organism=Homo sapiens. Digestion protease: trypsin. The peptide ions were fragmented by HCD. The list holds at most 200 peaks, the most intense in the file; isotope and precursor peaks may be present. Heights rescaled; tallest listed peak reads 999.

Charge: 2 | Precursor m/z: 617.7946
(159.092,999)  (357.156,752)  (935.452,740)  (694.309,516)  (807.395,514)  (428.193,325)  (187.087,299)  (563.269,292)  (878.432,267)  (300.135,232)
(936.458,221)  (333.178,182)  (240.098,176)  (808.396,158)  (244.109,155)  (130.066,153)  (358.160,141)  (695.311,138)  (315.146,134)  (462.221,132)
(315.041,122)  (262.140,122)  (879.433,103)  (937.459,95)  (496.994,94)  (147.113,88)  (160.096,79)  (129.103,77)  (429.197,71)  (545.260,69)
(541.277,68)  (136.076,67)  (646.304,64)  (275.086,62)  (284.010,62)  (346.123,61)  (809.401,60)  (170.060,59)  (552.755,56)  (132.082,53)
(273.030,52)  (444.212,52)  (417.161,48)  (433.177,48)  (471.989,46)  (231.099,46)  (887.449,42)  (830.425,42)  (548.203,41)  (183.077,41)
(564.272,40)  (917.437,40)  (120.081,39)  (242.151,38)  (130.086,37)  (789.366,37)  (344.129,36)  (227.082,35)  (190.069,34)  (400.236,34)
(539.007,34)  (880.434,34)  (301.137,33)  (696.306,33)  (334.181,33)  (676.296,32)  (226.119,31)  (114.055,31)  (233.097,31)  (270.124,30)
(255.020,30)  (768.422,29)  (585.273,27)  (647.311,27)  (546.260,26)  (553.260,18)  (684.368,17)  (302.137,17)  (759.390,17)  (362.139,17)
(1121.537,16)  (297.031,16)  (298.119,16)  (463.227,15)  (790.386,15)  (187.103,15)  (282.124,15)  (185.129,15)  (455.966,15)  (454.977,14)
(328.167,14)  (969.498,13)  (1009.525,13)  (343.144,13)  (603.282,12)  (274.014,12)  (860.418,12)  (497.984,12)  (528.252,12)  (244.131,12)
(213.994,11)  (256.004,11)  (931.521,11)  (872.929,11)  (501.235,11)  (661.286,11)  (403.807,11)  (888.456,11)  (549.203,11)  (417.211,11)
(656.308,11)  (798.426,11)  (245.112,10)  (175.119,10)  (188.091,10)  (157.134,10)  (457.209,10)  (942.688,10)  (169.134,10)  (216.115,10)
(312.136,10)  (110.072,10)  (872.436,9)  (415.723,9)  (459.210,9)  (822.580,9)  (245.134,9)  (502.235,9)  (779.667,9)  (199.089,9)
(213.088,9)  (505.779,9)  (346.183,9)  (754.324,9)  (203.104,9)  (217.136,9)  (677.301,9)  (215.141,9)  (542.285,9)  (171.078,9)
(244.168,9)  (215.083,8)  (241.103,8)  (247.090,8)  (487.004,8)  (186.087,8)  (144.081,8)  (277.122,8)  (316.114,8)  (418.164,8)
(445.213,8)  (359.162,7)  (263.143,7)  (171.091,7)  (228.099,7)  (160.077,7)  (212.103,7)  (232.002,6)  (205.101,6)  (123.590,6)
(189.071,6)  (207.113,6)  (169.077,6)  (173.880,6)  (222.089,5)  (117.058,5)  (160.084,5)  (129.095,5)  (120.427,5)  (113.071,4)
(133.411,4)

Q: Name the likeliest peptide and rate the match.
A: (+42.01)-AWGAIMTEADK (99%)

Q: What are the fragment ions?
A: 147.113 = y1 +K | 262.140 = y2 +D | 333.178 = y3 +A | 462.221 = y4 +E | 563.269 = y5 +T | 694.309 = y6 +M | 807.395 = y7 +I | 878.432 = y8 +A | 935.452 = y9 +G | 1121.537 = y10 +W | 114.055 = b1 +(+42.01)-A | 300.135 = b2 +W | 357.156 = b3 +G | 428.193 = b4 +A | 541.277 = b5 +I | 129.103 = y1-H2O | 130.086 = y1-NH3 | 244.131 = y2-H2O | 444.212 = y4-H2O | 545.260 = y5-H2O | 676.296 = y6-H2O | 860.418 = y8-H2O | 917.437 = y9-H2O | 552.755 = y10-NH3++ | 282.124 = b2-H2O | 157.134 = int. AI-CO | 185.129 = int. AI | 203.104 = int. TE-CO | 205.101 = int. MT-CO | 213.088 = int. TE-H2O | 216.115 = int. WG-CO | 217.136 = int. IM-CO | 231.099 = int. TE | 233.097 = int. MT | 242.151 = int. GAI | 244.109 = int. WG | 245.134 = int. IM | 302.137 = int. TEA | 315.146 = int. WGA | 316.114 = int. EAD | 328.167 = int. IMT-H2O | 344.129 = int. MTE-H2O | 346.183 = int. IMT | 362.139 = int. MTE | 417.161 = int. TEAD | 433.177 = int. MTEA | 159.092 = imm(W) | 160.096 = imm(W) M+1 | 245.112 = int. WG M+1 | 263.143 = y2 M+1 | 301.137 = b2 M+1 | 334.181 = y3 M+1 | 358.160 = b3 M+1 | 359.162 = b3 M+2 | 418.164 = int. TEAD M+1 | 429.197 = b4 M+1 | 445.213 = y4-H2O M+1 | 463.227 = y4 M+1 | 542.285 = b5 M+1 | 546.260 = y5-H2O M+1 | 553.260 = y10-NH3++ M+1 | 564.272 = y5 M+1 | 677.301 = y6-H2O M+1 | 695.311 = y6 M+1 | 808.396 = y7 M+1 | 809.401 = y7 M+2 | 879.433 = y8 M+1 | 880.434 = y8 M+2 | 936.458 = y9 M+1 | 937.459 = y9 M+2

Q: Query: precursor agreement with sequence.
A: +3.8 ppm, based on a calculated m/z of 617.7923.

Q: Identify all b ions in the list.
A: b1, b2, b3, b4 and b5.

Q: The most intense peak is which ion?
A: The peak at m/z 159.092 is imm(W): the immonium ion of tryptophan.